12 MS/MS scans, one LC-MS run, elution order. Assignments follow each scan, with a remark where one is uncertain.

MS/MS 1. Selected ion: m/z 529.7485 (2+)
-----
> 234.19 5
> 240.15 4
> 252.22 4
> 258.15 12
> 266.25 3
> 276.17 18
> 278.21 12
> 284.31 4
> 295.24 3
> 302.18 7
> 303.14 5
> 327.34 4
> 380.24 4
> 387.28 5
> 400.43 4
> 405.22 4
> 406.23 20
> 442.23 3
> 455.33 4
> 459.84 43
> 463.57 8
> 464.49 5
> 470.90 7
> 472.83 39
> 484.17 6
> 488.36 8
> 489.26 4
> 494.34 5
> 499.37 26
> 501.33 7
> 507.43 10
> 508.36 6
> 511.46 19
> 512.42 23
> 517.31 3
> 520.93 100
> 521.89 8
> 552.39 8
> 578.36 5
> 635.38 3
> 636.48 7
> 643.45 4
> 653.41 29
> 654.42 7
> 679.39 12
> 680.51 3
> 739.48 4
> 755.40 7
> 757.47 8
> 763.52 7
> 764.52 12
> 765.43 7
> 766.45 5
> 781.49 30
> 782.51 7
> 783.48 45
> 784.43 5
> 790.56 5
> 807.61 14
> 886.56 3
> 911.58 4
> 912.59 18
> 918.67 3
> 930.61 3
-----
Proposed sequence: [Delta:H(2)C(2)]-GGHQTFEEK (high, 85%)
Bond coverage: 8 of 8 | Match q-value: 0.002
Fragment annotation: 520.93 precursor-H2O 2+, 783.48 b7, 459.84 y7 2+, 781.49 y6, 653.41 y5, 406.23 b4, 912.59 b8, 276.17 y2, 278.21 b3, 764.52 y6-NH3, 507.43 b5, 552.39 y4, 488.36 y8 2+, 763.52 y6-H2O, 654.42 b6, 782.51 y6 isotope, 784.43 b7 isotope, 387.28 y3-H2O, 405.22 y3, 635.38 y5-H2O

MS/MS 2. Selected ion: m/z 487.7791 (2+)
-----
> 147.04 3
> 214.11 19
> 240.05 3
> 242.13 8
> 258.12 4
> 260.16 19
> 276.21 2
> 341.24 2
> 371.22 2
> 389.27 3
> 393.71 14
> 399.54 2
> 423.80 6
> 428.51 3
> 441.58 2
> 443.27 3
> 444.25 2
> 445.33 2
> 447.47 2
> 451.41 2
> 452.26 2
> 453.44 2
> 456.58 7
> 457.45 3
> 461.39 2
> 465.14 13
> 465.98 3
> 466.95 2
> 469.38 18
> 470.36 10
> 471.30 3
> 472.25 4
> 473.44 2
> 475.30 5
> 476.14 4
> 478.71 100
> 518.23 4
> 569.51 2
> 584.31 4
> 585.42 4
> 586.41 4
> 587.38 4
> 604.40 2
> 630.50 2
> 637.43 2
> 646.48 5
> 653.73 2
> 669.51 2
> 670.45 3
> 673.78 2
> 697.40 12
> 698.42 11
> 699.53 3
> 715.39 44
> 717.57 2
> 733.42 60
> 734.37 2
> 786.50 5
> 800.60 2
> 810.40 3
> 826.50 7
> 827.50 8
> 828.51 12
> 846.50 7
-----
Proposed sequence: [Carbamidomethyl]-ALSKEEIK (high, 90%)
Molecular formula: C42H75N11O15 | Bond coverage: 7 of 7 | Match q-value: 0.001
Fragment annotation: 478.71 precursor-H2O 2+, 733.42 y6, 715.39 b6, 260.16 y2, 214.11 a2, 828.51 b7 or y7-H2O, 697.40 b6-H2O, 242.13 b2, 846.50 y7, 423.80 y7 2+, 646.48 y5, 518.23 y4, 389.27 y3, 810.40 b7-H2O, 147.04 y1, 734.37 y6 isotope, 371.22 y3-H2O

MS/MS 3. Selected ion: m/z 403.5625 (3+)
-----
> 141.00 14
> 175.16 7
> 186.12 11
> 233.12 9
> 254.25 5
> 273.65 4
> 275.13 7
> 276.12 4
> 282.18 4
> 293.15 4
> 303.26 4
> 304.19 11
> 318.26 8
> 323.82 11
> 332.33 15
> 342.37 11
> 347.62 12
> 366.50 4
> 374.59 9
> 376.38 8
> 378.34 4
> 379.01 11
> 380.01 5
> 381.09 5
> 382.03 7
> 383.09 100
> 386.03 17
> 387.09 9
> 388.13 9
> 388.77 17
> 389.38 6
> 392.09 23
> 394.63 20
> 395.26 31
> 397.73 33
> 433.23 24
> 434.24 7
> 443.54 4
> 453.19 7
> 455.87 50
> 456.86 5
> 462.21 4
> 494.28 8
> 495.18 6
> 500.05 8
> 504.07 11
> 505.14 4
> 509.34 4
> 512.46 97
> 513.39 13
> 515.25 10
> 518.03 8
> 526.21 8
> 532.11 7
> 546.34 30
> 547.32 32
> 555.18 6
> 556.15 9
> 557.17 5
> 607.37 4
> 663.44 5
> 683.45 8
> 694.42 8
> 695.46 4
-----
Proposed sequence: [Carbamidomethyl]-KIVQHLEER (moderate, 80%) or K[Carbamidomethyl]IVQHLEER (very low, 10%)
These differ only in where the modification sits.
Fragment annotation for the first candidate: 512.46 y8 2+, 455.87 y7 2+, 397.73 precursor-H2O 3+, 546.34 y4, 433.23 y3, 388.77 b6 2+, 332.33 b5 2+, 342.37 y5 2+, 304.19 y2, 186.12 b1, 518.03 b8 2+, 683.45 y5, 526.21 b4, 175.16 y1, 434.24 y3 isotope, 663.44 b5, 282.18 b2-NH3, 273.65 y4 2+

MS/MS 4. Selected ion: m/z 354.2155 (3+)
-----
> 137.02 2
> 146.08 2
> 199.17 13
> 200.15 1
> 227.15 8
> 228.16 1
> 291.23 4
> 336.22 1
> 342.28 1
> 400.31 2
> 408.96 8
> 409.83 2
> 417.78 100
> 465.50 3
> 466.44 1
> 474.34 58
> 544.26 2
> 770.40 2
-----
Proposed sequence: ILGNGSLDK[Label:13C(6)15N(2)]K[Label:13C(6)15N(2)] (moderate, 80%)
Fragment annotation: 417.78 y8 2+, 474.34 y9 2+, 199.17 a2, 408.96 y8-H2O 2+, 227.15 b2, 291.23 y2, 465.50 y9-H2O 2+, 137.02 y1-H2O, 770.40 b8

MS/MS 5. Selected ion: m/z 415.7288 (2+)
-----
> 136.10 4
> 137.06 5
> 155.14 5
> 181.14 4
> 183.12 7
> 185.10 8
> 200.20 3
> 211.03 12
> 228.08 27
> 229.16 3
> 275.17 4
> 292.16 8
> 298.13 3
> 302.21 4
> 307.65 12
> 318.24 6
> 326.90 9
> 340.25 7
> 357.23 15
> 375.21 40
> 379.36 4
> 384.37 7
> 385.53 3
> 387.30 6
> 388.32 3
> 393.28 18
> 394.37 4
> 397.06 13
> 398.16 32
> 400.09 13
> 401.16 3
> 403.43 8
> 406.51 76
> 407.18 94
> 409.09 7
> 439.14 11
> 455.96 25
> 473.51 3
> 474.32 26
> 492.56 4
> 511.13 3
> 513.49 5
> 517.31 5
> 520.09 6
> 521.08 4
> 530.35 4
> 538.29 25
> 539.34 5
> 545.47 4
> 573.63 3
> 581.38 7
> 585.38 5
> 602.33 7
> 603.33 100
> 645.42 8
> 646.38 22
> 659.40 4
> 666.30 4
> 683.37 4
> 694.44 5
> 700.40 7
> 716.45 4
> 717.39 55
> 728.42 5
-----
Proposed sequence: LNEVGYK[Label:13C(6)15N(2)] (very high, 99%)
Molecular formula: C31[13C]6H59N7[15N]2O12 | Bond coverage: 6 of 6 | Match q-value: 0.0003
Fragment annotation: 603.33 y5, 407.18 precursor-H2O 2+, 717.39 y6, 375.21 y3, 228.08 b2, 474.32 y4, 357.23 b3 or y3-H2O, 211.03 b2-NH3, 439.14 b4-NH3, 340.25 b3-NH3, 318.24 y2, 155.14 y1, 585.38 y5-H2O, 136.10 imm Y, 659.40 b6-NH3, 200.20 a2

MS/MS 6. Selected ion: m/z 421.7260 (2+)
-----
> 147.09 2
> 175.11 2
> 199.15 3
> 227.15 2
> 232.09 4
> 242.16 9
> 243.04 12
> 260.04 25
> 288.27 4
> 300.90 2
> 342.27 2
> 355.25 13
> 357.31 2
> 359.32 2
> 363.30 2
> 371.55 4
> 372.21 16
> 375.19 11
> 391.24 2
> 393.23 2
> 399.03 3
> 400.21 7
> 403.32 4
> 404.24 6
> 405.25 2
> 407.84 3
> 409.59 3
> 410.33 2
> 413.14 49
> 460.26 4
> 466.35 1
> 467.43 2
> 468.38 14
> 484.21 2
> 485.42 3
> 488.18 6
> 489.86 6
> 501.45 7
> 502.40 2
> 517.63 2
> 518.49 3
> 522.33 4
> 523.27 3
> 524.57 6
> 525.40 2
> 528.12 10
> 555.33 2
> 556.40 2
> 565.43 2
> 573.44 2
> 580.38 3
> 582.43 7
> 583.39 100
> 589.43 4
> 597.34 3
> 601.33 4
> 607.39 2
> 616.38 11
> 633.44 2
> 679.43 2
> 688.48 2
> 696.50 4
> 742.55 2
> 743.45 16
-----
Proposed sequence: VC[Carbamidomethyl]DILGR[Label:13C(6)15N(4)] (very high, 99%)
Molecular formula: C28[13C]6H61N7[15N]4O11S | Bond coverage: 5 of 6 | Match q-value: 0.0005
Fragment annotation: 583.39 y5, 413.14 precursor-H2O 2+, 260.04 b2, 743.45 y6, 372.21 y6 2+, 468.38 y4, 355.25 y3, 375.19 b3, 242.16 y2 or b2-H2O, 488.18 b4, 601.33 b5, 232.09 a2, 460.26 a4

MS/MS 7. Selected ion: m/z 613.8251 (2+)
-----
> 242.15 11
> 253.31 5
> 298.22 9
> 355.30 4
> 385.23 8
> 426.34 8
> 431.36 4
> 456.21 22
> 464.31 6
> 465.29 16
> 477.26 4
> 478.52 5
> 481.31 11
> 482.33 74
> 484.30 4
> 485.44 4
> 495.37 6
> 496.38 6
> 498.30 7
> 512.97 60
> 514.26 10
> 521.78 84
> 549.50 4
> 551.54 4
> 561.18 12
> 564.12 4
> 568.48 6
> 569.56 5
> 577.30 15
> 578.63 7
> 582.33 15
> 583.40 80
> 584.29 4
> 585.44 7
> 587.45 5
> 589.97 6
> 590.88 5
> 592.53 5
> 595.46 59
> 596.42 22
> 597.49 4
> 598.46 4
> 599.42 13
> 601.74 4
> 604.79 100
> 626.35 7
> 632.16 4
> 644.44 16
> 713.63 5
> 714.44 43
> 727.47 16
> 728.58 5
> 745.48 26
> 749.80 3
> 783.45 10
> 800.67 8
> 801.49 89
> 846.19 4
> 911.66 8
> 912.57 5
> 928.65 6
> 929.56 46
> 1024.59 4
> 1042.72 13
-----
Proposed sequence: AIIQSMTPAER[Label:13C(6)15N(4)] (very high, 99%)
Molecular formula: C45[13C]6H89N11[15N]4O17S | Bond coverage: 7 of 10 | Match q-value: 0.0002
Fragment annotation: 604.79 precursor-H2O 2+, 801.49 y7, 521.78 y9 2+, 583.40 y5, 482.33 y4, 512.97 y9-H2O 2+, 929.56 y8, 714.44 y6, 745.48 b7, 465.29 y4-NH3 or y8 2+, 727.47 b7-H2O, 644.44 b6, 1042.72 y9 or b10, 783.45 y7-H2O, 298.22 b3, 385.23 y3, 426.34 b4, 626.35 b6-H2O, 495.37 b5-H2O, 464.31 y4-H2O, 584.29 y5 isotope

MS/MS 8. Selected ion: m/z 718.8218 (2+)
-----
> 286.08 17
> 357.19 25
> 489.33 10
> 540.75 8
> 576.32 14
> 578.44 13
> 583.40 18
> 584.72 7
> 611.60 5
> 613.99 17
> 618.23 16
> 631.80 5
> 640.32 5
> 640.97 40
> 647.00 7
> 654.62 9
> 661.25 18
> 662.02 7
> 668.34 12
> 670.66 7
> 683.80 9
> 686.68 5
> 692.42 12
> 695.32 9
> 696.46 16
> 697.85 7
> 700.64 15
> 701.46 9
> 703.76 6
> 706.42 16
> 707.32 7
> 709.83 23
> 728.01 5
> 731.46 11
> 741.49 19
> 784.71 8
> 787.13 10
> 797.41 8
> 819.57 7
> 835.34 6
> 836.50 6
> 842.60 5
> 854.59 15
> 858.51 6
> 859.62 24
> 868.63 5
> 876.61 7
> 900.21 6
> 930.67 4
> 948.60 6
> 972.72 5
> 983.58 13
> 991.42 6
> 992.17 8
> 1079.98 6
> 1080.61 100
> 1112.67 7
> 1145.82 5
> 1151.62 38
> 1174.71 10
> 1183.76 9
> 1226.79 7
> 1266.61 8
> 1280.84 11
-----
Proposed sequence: [Carbamidomethyl]-IDAPDAEDMQFK (moderate, 65%)
Fragment annotation: 1080.61 y9, 1151.62 y10, 357.19 b3, 709.83 precursor-H2O 2+, 286.08 b2, 576.32 y10 2+, 983.58 y8, 668.34 y5, 540.75 y9 2+, 1266.61 y11, 797.41 y6, 868.63 y7, 640.32 b6

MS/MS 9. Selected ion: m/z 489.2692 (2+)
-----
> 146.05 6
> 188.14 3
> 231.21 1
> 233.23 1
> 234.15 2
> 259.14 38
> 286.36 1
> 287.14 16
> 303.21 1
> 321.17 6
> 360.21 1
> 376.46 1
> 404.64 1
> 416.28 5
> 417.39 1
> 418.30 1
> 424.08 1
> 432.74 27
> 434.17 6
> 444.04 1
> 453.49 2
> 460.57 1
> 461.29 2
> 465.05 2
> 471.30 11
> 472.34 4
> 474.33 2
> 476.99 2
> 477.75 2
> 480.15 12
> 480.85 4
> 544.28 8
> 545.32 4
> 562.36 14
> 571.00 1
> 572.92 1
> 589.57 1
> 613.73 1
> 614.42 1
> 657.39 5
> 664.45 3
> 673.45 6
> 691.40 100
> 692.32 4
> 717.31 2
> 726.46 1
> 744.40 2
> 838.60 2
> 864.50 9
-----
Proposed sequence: [Delta:H(2)C(2)]-IFEQLSSK (low, 40%)
Fragment annotation: 691.40 y6, 259.14 a2, 287.14 b2, 562.36 y5, 480.15 precursor-H2O 2+, 544.28 b4, 321.17 y3, 673.45 y6-H2O, 434.17 y4, 657.39 b5, 692.32 y6 isotope

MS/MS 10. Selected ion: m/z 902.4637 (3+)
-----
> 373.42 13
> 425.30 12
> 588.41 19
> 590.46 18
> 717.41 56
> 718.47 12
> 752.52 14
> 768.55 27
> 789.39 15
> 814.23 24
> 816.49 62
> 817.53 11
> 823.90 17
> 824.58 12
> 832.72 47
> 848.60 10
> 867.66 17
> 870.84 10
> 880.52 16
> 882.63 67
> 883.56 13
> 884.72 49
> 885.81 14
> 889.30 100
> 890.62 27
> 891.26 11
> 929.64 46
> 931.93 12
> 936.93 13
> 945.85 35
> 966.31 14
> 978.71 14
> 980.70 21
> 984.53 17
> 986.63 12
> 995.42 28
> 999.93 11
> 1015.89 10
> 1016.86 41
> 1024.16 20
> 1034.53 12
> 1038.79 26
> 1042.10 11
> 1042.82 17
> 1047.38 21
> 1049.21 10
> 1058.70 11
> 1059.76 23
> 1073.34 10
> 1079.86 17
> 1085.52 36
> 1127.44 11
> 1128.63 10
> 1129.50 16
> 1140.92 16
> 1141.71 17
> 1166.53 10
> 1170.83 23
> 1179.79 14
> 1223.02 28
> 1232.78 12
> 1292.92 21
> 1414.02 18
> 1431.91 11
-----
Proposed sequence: [Carbamidomethyl]-LPERSELPAEINEQLIVEYYSR (low, 50%)
Fragment annotation: 889.30 b15 2+, 882.63 b7, 816.49 y6, 717.41 y5, 832.72 b14 2+, 929.64 y7, 945.85 b16 2+, 1223.02 b20 2+, 995.42 b17 2+, 768.55 b13 2+, 1170.83 y9, 1059.76 b18 2+, 1292.92 b11, 588.41 y4, 590.46 b10 2+, 1414.02 y11, 1042.82 y8, 752.52 b6-NH3, 1179.79 b10, 883.56 b7 isotope, 425.30 y3, 718.47 y5 isotope, 817.53 y6 isotope

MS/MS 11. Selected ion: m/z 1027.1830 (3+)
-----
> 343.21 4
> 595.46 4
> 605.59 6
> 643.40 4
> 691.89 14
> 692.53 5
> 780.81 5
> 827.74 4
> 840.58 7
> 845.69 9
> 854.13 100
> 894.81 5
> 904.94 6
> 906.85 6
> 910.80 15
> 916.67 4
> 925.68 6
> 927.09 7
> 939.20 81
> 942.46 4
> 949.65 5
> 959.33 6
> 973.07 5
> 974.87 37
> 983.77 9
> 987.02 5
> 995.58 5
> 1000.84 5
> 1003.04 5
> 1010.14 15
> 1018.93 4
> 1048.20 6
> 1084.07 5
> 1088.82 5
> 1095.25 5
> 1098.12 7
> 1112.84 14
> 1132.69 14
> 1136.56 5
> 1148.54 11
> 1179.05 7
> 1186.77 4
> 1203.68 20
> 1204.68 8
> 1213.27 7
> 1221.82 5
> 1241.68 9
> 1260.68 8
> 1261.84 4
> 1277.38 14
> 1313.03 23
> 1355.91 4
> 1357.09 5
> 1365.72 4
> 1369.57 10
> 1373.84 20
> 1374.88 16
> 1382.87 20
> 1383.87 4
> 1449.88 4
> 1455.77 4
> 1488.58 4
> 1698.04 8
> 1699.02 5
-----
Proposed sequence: DLNLAEEAYLAGLPQVPNNYNIYDHPK[Label:13C(6)15N(2)] (very high, 99%)
Molecular formula: C133[13C]6H207N33[15N]2O44 | Bond coverage: 11 of 26 | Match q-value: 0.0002
Fragment annotation: 854.13 y14 2+, 939.20 y16 2+, 974.87 y17 2+, 1313.03 y23 2+, 1203.68 b11, 1373.84 b13, 1382.87 y11, 1374.88 b13 isotope, 910.80 y15 2+, 1112.84 y19 2+, 1277.38 y22 2+, 1132.69 b10, 691.89 y11 2+, 1148.54 y20 2+, 1369.57 y24 2+, 1260.68 b12, 1204.68 b11 isotope, 1698.04 b16, 840.58 b16-H2O 2+, 1699.02 b16 isotope, 1383.87 y11 isotope, 1261.84 b12 isotope, 343.21 b3, 643.40 y10 2+, 1186.77 b11-NH3, 1365.72 y11-NH3

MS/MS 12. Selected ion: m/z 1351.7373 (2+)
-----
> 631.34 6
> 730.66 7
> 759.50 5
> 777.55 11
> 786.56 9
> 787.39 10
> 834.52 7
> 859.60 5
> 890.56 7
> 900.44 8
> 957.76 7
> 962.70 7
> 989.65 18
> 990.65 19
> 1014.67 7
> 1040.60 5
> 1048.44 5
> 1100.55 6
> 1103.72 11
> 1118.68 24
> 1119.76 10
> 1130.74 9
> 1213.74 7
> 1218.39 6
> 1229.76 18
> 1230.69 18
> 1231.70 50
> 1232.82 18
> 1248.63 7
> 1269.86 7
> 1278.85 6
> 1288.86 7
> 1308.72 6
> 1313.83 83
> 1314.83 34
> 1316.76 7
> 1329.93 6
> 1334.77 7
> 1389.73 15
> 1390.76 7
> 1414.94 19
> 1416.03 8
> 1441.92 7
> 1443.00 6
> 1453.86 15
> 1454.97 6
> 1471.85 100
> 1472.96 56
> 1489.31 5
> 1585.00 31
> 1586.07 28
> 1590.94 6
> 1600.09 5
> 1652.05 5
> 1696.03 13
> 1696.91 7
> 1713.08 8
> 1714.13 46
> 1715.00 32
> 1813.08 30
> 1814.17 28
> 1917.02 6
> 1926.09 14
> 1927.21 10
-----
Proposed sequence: [Carbamidomethyl]-VKDYVDIVEIGTPIIYNEGLPAVK (very low, 30%)
Fragment annotation: 1471.85 y14, 1313.83 y12, 1472.96 y14 isotope, 1231.70 b10, 1714.13 y16, 1314.83 y12 isotope, 1715.00 y16 isotope, 1585.00 y15, 1813.08 y17, 1814.17 y17 isotope, 1586.07 y15 isotope, 1118.68 b9, 1414.94 y13, 990.65 y9, 1232.82 b10 isotope, 989.65 b8, 1389.73 b12, 1453.86 y14-H2O, 1926.09 y18, 1696.03 b15-NH3 or y16-H2O, 777.55 b6, 1103.72 y10, 1927.21 y18 isotope, 1119.76 b9 isotope, 1713.08 b15, 1416.03 y13 isotope, 890.56 b7, 1288.86 b11, 1390.76 b12 isotope, 1213.74 b10-H2O, 1278.85 b23 2+, 1100.55 b9-H2O, 1600.09 b14, 759.50 b6-H2O

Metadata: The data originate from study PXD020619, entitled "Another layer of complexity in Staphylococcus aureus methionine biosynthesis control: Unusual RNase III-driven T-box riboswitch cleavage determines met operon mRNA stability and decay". The sample originates from Staphylococcus aureus subsp. aureus str. Newman. Proteins were proteolysed with trypsin. Which fragmentation method? CID. Expect fragment mass errors of up to 0.5 m/z.